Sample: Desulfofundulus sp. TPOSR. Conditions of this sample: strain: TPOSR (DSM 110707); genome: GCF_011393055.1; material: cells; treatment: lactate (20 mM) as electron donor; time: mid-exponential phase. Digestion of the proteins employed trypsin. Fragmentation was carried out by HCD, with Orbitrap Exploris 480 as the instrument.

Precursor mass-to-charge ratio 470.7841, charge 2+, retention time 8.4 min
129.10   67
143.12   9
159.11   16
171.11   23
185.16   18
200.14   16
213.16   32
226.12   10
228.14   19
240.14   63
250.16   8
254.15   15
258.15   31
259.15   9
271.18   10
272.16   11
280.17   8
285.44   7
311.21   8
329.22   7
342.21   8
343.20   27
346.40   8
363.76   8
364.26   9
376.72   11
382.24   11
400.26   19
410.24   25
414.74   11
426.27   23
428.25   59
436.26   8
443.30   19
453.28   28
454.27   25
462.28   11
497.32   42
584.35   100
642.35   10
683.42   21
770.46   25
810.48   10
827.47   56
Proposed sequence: LGSVSPRPK
Certainty: 0.99
PTMs: none
Backbone bonds with an ion: 5 of 8
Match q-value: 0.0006
Neutral mass: 939.554 Da
Order not shown by the fragments: P6-K9
Matched peaks: y1-H2O 129.10 | a2 143.12 | b2 171.11 | b3-H2O 240.14 | b3 258.15 | y6 2+ 342.21 | y7-H2O 2+ 376.72 | parent-NH3 2+ 462.28 | y4 497.32 | y5 584.35 | y6 683.42 | y7 770.46 | y8 827.47